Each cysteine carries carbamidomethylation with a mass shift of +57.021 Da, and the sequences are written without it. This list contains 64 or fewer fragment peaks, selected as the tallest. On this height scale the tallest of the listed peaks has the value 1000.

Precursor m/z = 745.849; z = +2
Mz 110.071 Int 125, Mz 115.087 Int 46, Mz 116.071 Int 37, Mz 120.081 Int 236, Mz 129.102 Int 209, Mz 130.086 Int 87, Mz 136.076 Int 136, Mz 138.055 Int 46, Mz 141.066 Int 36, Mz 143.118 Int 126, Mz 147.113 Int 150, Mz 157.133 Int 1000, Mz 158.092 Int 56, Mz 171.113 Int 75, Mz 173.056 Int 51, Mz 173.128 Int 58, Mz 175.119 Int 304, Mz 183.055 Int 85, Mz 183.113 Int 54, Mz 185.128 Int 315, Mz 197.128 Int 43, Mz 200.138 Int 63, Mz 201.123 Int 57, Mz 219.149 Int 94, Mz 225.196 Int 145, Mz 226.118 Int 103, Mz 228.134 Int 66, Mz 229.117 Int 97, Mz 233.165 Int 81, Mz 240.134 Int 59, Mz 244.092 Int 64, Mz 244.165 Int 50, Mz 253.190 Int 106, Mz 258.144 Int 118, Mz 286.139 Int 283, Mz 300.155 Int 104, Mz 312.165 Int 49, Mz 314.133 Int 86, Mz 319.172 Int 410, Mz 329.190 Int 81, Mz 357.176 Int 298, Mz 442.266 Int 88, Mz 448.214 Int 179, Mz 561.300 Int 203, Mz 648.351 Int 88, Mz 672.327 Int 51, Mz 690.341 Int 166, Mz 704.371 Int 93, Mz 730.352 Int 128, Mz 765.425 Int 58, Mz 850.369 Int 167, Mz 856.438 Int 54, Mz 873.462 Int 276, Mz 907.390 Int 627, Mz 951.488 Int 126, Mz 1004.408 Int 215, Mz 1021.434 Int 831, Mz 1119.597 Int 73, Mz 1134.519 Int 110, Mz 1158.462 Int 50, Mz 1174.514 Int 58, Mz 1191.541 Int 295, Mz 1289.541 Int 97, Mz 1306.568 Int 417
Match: AIN(deam)GLNGCELEGSR
Est. probability: 99%
Modified residues: deamidation on N3; Formula: C59H99N19O24S; Matched intensity: 66%; Backbone bonds with an ion: 11 of 13; Measured neutral mass: 1489.683 Da
Ion assignments:
175.119 y1
319.172 y3
448.214 y4
561.300 y5
690.341 y6
850.369 y7
907.390 y8
1021.434 y9
1134.519 y10
1191.541 y11
1306.568 y12
185.128 b2
300.155 b3
357.176 b4
158.092 y1-NH3
672.327 y6-H2O
1004.408 y9-NH3
1174.514 y11-NH3
1289.541 y12-NH3
157.133 a2
143.118 int. GL-CO
171.113 int. GL
173.056 int. N(deam)G
200.138 int. LN-CO
201.123 int. IN(deam)-CO
228.134 int. LN
229.117 int. IN(deam)
286.139 int. IN(deam)G

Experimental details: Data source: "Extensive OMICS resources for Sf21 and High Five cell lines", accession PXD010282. Species listed for the study: Spodoptera frugiperda and Trichoplusia ni. Experimental condition: strain: Sf21; material: cells; extract: tryptic peptides, high pH reversed-phase prefractionated; method: MaxQuant Andromeda peak list, HCD FTMS. For digestion, trypsin was used. Fragment m/z values are singly charged equivalents where a charge could be assigned, and as recorded otherwise.